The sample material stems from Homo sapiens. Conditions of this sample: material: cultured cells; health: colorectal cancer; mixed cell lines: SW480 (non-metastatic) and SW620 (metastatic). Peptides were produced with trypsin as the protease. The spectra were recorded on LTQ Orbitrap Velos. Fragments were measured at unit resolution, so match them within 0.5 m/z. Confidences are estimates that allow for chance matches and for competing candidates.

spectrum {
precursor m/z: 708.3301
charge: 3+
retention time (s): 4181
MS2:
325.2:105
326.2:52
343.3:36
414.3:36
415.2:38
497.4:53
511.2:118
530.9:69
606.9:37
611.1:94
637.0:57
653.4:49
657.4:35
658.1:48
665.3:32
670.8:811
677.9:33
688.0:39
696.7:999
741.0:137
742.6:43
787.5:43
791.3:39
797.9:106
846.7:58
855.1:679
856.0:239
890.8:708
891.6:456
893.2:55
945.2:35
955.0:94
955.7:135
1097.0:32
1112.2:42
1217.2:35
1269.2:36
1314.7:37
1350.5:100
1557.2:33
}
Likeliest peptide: [Acetyl]-ATQADLMELDMAM[Oxidation]EPDRK
Posterior probability: 70%
Other contenders: [Acetyl]-ATQADLMELDM[Oxidation]AMEPDRK, probability 20%
Localization is not certain.
Source protein: Catenin beta-1 (CTNNB1, P35222)
Protein positions: 2-19
Annotated peaks for the leading candidate:
b3-H2O+: 325.2
b3+: 343.3
b4+: 414.3
b5-H2O+: 511.2
y10++: 611.1
y16+++: 637.0
y17+++: 670.8
y6+: 791.3
y13++: 797.9
y14++: 855.1
y15++: 890.8
y16++: 955.0
b12-H2O+: 1314.7
y11+: 1350.5